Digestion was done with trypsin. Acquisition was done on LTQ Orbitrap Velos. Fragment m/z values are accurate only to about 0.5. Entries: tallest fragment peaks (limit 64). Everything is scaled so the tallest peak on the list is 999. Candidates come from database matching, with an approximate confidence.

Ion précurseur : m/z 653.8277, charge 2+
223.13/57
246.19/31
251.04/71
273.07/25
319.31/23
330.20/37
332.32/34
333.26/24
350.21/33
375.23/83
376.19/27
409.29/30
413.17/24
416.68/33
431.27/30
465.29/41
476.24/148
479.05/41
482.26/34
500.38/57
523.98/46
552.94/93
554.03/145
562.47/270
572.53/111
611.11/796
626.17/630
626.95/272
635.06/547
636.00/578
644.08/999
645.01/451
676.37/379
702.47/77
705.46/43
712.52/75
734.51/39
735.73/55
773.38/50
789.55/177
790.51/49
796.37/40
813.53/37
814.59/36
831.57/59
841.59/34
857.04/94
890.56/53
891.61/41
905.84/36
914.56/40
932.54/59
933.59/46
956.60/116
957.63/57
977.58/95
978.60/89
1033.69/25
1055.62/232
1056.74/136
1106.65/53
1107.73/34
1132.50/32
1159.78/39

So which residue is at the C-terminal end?
That is arginine (R).

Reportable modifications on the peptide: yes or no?
No, none to report.

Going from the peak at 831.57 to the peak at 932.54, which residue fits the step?
For a gap of 100.97, the match is threonine (T), with residue mass 101.05.

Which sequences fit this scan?
SLESTLAETEAR (confident, 99%)

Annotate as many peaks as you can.
246.19 = y_2 | 330.20 = b_3 | 375.23 = y_3 | 376.19 = y_3 isotope | 476.24 = y_4 | 500.38 = b_5-H2O | 554.03 = y_10++ | 676.37 = y_6 | 702.47 = b_7 | 789.55 = y_7 | 790.51 = y_7 isotope | 813.53 = b_8-H2O | 831.57 = b_8 | 890.56 = y_8 | 914.56 = b_9-H2O | 932.54 = b_9 | 977.58 = y_9 | 1106.65 = y_10 | 1107.73 = y_10 isotope | 1132.50 = b_11

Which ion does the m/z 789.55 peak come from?
The peak at m/z 789.55 is the ion y_7, which here means the last 7 residues (LAETEAR), charge 1+.

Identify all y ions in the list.
y2, y3, y4, y6, y7, y8, y9 and y10.

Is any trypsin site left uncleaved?
None.

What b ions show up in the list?
b3, b7, b8, b9 and b11.